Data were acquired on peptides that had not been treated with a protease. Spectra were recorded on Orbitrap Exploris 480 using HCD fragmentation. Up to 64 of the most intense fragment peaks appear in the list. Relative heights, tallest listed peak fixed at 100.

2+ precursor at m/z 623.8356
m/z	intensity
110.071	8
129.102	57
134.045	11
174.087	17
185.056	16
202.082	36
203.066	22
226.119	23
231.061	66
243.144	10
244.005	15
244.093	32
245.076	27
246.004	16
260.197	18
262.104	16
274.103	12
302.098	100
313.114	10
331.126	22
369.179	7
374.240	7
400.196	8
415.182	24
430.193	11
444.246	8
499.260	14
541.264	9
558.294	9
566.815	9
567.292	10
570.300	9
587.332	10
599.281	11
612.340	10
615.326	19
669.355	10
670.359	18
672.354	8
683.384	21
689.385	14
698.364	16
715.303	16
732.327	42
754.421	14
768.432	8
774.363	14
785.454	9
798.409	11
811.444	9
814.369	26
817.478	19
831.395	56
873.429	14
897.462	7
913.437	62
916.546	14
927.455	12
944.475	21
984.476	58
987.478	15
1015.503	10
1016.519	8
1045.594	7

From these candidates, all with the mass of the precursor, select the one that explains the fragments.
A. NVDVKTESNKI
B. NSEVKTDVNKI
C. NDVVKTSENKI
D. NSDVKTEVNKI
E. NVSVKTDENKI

Best fit: B

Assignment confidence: 99%
Fragment assignments: 202.082 b2 | 331.126 b3 | 817.478 y7 | 615.326 prec-NH3^2 | 260.197 y2 | 174.087 a2 | 185.056 b2-NH3 | 987.478 b9 | 689.385 y6 | 916.546 y8 | 873.429 b8 | 774.363 b7 | 430.193 b4 | 313.114 b3-H2O | 541.264 b5-NH3 | 566.815 y10^2 | 558.294 b5 | 672.354 y6-NH3 | 444.246 internal SEVK | 1045.594 y9 | 374.240 y3
Probably co-isolated: DDALVRQDAQD, charge 2, m/z 623.29; its peaks: 134.045 y1 | 231.061 b2 | 262.104 y2 | 302.098 b3 | 415.182 b4 | 732.327 y6 | 798.409 b7 | 831.395 y7 | 913.437 b8 | 944.475 y8 | 984.476 b9